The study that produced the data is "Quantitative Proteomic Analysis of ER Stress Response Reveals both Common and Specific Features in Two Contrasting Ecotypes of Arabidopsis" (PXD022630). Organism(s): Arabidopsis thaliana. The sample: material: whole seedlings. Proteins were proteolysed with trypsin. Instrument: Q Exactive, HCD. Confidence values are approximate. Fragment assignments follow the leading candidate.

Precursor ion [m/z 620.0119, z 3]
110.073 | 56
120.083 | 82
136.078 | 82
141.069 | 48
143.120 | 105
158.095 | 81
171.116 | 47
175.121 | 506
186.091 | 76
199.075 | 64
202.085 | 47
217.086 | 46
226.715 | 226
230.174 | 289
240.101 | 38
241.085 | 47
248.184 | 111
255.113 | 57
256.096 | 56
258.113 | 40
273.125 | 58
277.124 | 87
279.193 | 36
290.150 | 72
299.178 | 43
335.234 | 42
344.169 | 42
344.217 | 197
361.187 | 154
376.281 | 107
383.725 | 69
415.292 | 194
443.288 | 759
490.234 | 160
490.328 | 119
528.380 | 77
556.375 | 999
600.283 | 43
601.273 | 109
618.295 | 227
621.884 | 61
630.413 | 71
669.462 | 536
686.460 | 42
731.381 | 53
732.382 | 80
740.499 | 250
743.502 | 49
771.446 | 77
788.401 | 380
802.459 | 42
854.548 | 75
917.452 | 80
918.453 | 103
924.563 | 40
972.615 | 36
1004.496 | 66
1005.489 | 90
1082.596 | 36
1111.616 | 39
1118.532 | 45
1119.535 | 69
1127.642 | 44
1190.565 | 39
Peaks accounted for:
* 143.120 = internal-GI-CO
* 158.095 = y1-NH3
* 171.116 = internal-GI
* 175.121 = y1
* 186.091 = internal-AN
* 199.075 = internal-SE-H2O
* 202.085 = internal-NS
* 217.086 = internal-SE
* 230.174 = whole tag
* 240.101 = internal-QE-H2O
* 258.113 = internal-QE
* 273.125 = y2-NH3
* 290.150 = y2
* 299.178 = internal-IAN
* 344.217 = b1
* 361.187 = y3
* 415.292 = a2
* 443.288 = b2
* 490.234 = y4
* 528.380 = a3
* 556.375 = b3
* 600.283 = y5-H2O
* 601.273 = y5-NH3
* 618.295 = y5
* 669.462 = b4
* 731.381 = y6
* 740.499 = b5
* 788.401 = y7
* 854.548 = b6
* 917.452 = y8
* 924.563 = b7-NH3
* 1004.496 = y9
* 1118.532 = y10
* 1127.642 = b9
Assignment: [TMT6plex]-NVIIANSEGIQEADR (firm, 99%)
Molecular formula: C75[13C]4H133N22[15N]O28
Explained intensity: 74%
Observed mass: 1857.014 Da
Stretches of unproven order: none